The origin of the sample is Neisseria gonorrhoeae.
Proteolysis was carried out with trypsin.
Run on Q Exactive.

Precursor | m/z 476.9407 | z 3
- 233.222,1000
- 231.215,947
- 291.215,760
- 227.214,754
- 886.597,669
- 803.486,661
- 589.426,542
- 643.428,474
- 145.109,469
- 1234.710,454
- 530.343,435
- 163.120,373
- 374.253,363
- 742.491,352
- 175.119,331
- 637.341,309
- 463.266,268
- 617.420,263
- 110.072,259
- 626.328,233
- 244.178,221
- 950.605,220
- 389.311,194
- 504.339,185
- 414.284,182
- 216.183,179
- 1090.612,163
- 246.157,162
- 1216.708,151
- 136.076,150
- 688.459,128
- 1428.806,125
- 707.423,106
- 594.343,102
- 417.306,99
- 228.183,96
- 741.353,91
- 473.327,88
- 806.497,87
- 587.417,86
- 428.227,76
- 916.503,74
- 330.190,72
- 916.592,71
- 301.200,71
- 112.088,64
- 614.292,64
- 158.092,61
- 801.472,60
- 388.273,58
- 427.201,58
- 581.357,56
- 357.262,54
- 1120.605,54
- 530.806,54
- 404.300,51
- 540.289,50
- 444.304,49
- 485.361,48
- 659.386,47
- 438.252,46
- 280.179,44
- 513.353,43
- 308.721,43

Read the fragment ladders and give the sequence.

Precursor (3+) at m/z 476.9407: neutral mass 1427.800 Da.

The y series goes from the C-terminus, and its starting value is water plus a proton (19.018):
y1 291.215: +272.197 = K(+144.10)
y3 463.266: +172.051 = possibly D + G (order not shown)
y4 626.328: +163.062 = Y
y5 741.353: +115.025 = D
Remaining mass between the last y ion and MH+: 687.45 = a gap that this step does not resolve

In the b series, reading runs from the N-terminus and begins at a proton (1.007):
b1 417.306: +416.299 = K(+144.10) with the terminal +144.10
b2 504.339: +87.033 = S
b3 617.420: +113.081 = L/I
b4 688.459: +71.039 = A
b5 803.486: +115.027 = D

Sequence with mass gaps: [iTRAQ4plex]-K[iTRAQ4plex]SLADY(172.051 Da)K[iTRAQ4plex]. Each L may be isoleucine.

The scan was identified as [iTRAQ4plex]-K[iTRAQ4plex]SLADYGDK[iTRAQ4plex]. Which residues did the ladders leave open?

- GD: calculated 172.048, observed 172.051
The whole peptide comes to 1427.799 Da, against 1427.800 measured.

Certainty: 99%
Explained peaks:
291.215,y1
803.486,b5
589.426,a3
145.109,cleaved tag
463.266,y3
617.420,b3
626.328,y4
389.311,a1
504.339,b2
136.076,imm(Y)
688.459,b4
1428.806,precursor
417.306,b1
741.353,y5